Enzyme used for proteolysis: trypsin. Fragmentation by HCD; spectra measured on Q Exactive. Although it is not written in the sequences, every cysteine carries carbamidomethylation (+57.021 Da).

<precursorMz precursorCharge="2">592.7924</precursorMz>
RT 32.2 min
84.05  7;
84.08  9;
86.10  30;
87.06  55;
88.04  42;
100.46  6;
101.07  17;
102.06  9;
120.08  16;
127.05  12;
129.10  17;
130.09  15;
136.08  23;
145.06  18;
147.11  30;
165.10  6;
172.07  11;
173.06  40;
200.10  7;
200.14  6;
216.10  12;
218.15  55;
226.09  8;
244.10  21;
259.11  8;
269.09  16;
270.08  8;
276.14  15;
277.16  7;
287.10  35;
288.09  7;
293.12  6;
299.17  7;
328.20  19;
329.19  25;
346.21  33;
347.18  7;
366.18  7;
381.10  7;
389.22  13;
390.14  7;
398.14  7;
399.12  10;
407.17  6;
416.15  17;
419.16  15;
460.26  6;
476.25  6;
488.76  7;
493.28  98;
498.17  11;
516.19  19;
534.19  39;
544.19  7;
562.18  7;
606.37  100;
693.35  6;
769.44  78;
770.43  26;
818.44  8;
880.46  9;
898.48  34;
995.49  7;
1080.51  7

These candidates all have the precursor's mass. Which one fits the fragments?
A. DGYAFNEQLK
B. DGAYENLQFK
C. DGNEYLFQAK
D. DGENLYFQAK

C - DGNEYLFQAK.

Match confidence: confident
Annotated peaks:
m/z 84.05: imm(E-H2O)
m/z 84.08: imm(K-NH3)
m/z 86.10: imm(L/I)
m/z 87.06: imm(N)
m/z 88.04: a1
m/z 101.07: imm(Q)
m/z 102.06: imm(E)
m/z 120.08: imm(F)
m/z 129.10: y1-H2O
m/z 130.09: y1-NH3
m/z 136.08: imm(Y)
m/z 145.06: a2
m/z 147.11: y1
m/z 172.07: int(GN)
m/z 173.06: b2
m/z 200.10: int(QA)
m/z 200.14: y2-H2O
m/z 216.10: int(NE-CO)
m/z 218.15: y2
m/z 226.09: int(NE-H2O)
m/z 244.10: int(NE)
m/z 259.11: a3
m/z 269.09: b3-H2O
m/z 276.14: int(FQ)
m/z 277.16: int(YL)
m/z 287.10: b3
m/z 328.20: y3-H2O
m/z 329.19: y3-NH3
m/z 346.21: y3
m/z 389.22: int(LFQ)
m/z 399.12: b4-NH3
m/z 416.15: b4
m/z 460.26: int(LFQA)
m/z 476.25: y4-NH3
m/z 493.28: y4
m/z 562.18: b5-NH3
m/z 606.37: y5
m/z 769.44: y6
m/z 880.46: y7-H2O
m/z 898.48: y7
m/z 995.49: y8-NH3